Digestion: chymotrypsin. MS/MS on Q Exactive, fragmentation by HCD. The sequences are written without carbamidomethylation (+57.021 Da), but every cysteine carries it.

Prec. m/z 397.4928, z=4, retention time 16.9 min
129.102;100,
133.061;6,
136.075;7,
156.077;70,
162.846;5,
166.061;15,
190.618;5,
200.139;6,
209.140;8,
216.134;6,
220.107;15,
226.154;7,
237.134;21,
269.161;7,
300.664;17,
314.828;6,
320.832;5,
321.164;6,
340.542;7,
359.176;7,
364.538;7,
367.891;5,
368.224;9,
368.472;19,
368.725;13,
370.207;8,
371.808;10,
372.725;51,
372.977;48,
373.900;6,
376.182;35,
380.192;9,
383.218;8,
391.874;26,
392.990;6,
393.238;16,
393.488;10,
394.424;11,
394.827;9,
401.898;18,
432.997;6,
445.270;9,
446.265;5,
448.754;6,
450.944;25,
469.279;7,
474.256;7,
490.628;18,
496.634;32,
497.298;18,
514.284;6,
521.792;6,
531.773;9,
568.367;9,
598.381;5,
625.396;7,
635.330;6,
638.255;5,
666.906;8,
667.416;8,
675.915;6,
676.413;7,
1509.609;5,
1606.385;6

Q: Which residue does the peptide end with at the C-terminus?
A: Histidine (H).

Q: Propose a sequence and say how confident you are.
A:
#1 VHTNGPKKKKVTLH, 0.99

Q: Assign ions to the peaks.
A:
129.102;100 unassigned,
133.061;6 unassigned,
136.075;7 unassigned,
156.077;70 y1+,
162.846;5 unassigned,
166.061;15 unassigned,
190.618;5 unassigned,
200.139;6 unassigned,
209.140;8 a2+,
216.134;6 unassigned,
220.107;15 unassigned,
226.154;7 unassigned,
237.134;21 b2+,
269.161;7 y2+,
300.664;17 unassigned,
314.828;6 unassigned,
320.832;5 unassigned,
321.164;6 unassigned,
340.542;7 unassigned,
359.176;7 unassigned,
364.538;7 unassigned,
367.891;5 unassigned,
368.224;9 unassigned,
368.472;19 unassigned,
368.725;13 unassigned,
370.207;8 y3+,
371.808;10 unassigned,
372.725;51 y13++++,
372.977;48 y13++++ isotope,
373.900;6 unassigned,
376.182;35 unassigned,
380.192;9 unassigned,
383.218;8 unassigned,
391.874;26 unassigned,
392.990;6 precursor-H2O++++,
393.238;16 precursor-NH3++++,
393.488;10 precursor-NH3++++ isotope,
394.424;11 unassigned,
394.827;9 unassigned,
401.898;18 unassigned,
432.997;6 unassigned,
445.270;9 unassigned,
446.265;5 unassigned,
448.754;6 unassigned,
450.944;25 y12+++,
469.279;7 y4+,
474.256;7 unassigned,
490.628;18 unassigned,
496.634;32 y13+++,
497.298;18 unassigned,
514.284;6 unassigned,
521.792;6 unassigned,
531.773;9 unassigned,
568.367;9 y10++,
598.381;5 unassigned,
625.396;7 y11++,
635.330;6 unassigned,
638.255;5 unassigned,
666.906;8 y12-H2O++,
667.416;8 unassigned,
675.915;6 y12++,
676.413;7 y12++ isotope,
1509.609;5 unassigned,
1606.385;6 unassigned